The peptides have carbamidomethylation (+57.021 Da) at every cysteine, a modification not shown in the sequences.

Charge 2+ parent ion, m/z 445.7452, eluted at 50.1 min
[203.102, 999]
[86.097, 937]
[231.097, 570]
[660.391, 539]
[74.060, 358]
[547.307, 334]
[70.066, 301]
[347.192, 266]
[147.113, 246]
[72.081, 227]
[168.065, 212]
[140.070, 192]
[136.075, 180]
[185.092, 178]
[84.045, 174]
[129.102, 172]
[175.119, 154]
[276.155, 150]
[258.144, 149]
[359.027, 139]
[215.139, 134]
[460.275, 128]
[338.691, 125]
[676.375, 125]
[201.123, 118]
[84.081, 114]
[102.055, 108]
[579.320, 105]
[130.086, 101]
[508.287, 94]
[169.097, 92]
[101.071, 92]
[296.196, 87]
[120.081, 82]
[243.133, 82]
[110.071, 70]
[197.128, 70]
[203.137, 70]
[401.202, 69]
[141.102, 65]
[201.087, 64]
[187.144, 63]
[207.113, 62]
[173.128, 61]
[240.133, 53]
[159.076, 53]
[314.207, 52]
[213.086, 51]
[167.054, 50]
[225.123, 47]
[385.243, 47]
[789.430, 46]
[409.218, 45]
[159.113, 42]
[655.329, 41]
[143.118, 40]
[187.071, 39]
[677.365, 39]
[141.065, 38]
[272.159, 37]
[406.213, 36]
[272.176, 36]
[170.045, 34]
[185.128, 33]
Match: TELSLAEK [confident]
PTMs: none; Elemental formula: C38H67N9O15; Precursor error: +0.2 ppm; Cleavages seen: 7 of 7
Labelled peaks: 147.11 y1; 276.16 y2; 347.19 y3; 460.28 y4; 547.31 y5; 660.39 y6; 789.43 y7; 231.10 b2; 129.10 y1-H2O; 130.09 y1-NH3; 258.14 y2-H2O; 213.09 b2-H2O; 74.06 a1; 203.10 a2; 173.13 internal LS-CO; 185.13 internal LA; 201.09 internal AE; 201.12 internal LS; 215.14 internal EL-CO; 225.12 internal EL-H2O; 243.13 internal EL; 272.16 internal SLA; 296.20 internal LSL-H2O; 314.21 internal LSL; 385.24 internal LSLA; 401.20 internal SLAE; 84.05 imm E-H2O; 84.08 imm K-NH3; 86.10 imm L/I; 102.06 imm E

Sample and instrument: Sample species: Mus musculus. Conditions of this sample: genotype: wild type. Enzyme: trypsin. Setup: Q Exactive Plus, HCD.